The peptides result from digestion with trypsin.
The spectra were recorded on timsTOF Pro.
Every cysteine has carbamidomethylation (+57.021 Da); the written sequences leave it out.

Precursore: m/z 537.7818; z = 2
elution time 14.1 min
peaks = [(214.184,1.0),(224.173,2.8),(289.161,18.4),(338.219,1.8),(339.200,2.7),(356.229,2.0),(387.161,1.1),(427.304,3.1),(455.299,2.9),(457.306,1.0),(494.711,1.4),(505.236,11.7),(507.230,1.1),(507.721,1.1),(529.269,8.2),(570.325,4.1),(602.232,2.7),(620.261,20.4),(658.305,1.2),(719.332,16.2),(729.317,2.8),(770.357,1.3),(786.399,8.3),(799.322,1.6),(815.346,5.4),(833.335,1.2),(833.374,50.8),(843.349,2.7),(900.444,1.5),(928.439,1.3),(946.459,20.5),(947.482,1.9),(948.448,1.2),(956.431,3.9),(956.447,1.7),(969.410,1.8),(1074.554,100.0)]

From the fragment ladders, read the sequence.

The neutral mass of the precursor (m/z 537.7818, 2+) is 1073.549 Da.

y-ion ladder, read starting at the C-terminus, from H2O plus a proton (19.018):
y2 289.161: +270.143 = a gap, perhaps N + R
y4 505.236: +216.075 = a gap, perhaps D + T, or E + S
y5 620.261: +115.025 = D
y6 719.332: +99.071 = V
y7 833.374: +114.042 = N
y8 946.459: +113.085 = L/I
The last y ion falls 128.10 short of MH+, which corresponds to K

b ions, from the N-terminus, starting at a proton (1.007):
b? 356.229: +355.222 = an unresolved gap
b? 455.299: +99.070 = V
b? 570.325: +115.026 = D
b? 786.399: +216.074 = a gap, perhaps D + T, or E + S
b? 900.444: +114.045 = N
Beyond the last b ion, up to the whole peptide (MH+, less water): 156.10 = R

What the steps support is KLNVD[216.074]NR; they leave the rest open. Each L may be isoleucine.

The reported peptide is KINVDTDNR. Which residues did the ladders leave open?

Gap 216.074 -> TD (216.075)
The peptide's calculated mass is 1073.547 Da.

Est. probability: 0.99
Fragment ions: 224.173 b2-18, 289.161 y2, 338.219 b3-18, 339.200 b3-17, 356.229 b3, 387.161 y3-17, 427.304 a4, 455.299 b4, 505.236 y4, 529.269 prec-17(2+), 570.325 b5, 620.261 y5, 719.332 y6, 786.399 b7, 833.374 y7, 900.444 b8, 946.459 y8, 1074.554 prec